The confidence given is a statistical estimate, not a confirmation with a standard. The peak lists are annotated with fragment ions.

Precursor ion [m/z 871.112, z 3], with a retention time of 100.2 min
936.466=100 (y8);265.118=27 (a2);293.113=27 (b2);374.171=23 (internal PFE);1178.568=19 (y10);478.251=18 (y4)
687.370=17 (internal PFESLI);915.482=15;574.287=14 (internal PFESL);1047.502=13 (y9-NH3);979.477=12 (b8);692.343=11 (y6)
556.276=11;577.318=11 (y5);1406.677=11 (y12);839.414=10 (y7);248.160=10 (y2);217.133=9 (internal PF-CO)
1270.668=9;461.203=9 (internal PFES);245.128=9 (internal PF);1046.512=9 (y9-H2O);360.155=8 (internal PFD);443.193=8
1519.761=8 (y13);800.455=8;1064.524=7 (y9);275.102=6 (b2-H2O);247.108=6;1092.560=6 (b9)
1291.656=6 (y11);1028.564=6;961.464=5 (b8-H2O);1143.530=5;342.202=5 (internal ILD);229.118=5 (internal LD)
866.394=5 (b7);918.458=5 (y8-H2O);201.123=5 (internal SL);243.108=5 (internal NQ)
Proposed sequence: EYLPFESLILDLNQPFDVTETK 0.99
Mods: none
Chemical formula: C121H183N25O39
Calculated mass: 2610.3105 Da
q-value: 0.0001
From protein: Small ribosomal subunit protein uS9 (rpsI, P66645)
Protein positions: 37-58

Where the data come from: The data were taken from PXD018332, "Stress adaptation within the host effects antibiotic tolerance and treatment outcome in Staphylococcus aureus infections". Species sampled: Staphylococcus aureus. Conditions of this sample: extract: insoluble protein fraction, trypsin digest. The proteins were cleaved with trypsin. The instrument used was Q Exactive.